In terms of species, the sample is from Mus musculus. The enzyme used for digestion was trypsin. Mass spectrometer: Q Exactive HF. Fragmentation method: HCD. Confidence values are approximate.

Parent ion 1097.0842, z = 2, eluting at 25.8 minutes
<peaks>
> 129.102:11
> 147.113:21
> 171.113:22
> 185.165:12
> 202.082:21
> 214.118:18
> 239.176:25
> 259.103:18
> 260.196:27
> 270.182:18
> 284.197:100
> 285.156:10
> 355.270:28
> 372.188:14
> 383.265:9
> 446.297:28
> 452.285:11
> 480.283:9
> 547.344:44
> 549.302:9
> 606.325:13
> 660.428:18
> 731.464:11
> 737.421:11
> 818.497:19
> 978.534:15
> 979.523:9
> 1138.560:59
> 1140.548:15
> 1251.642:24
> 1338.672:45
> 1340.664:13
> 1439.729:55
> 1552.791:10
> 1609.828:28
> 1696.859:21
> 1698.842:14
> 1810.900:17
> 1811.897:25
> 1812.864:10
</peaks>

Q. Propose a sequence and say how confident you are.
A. LGLVNSGLTSIC(cam)C(cam)SALTSVLK (confidence 99%)

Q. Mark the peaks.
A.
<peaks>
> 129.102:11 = y1-18
> 147.113:21 = y1
> 171.113:22 = b2
> 185.165:12 = ?
> 202.082:21 = internal NS
> 214.118:18 = internal VN
> 239.176:25 = ?
> 259.103:18 = internal NSG
> 260.196:27 = y2
> 270.182:18 = internal GLV
> 284.197:100 = b3
> 285.156:10 = ?
> 355.270:28 = a4
> 372.188:14 = internal NSGL
> 383.265:9 = b4
> 446.297:28 = y4
> 452.285:11 = ?
> 480.283:9 = b5-17
> 547.344:44 = y5
> 549.302:9 = ?
> 606.325:13 = ?
> 660.428:18 = y6
> 731.464:11 = y7
> 737.421:11 = b8-17
> 818.497:19 = y8
> 978.534:15 = y9
> 979.523:9 = ?
> 1138.560:59 = y10
> 1140.548:15 = ?
> 1251.642:24 = y11
> 1338.672:45 = y12
> 1340.664:13 = ?
> 1439.729:55 = y13
> 1552.791:10 = ?
> 1609.828:28 = y15
> 1696.859:21 = y16
> 1698.842:14 = ?
> 1810.900:17 = y17
> 1811.897:25 = y17 isotope
> 1812.864:10 = ?
</peaks>

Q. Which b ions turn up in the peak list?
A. b2, b3 and b4.

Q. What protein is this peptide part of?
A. NACHT, LRR and PYD domains-containing protein 3 (Nlrp3, Q8R4B8), residues 886 to 906.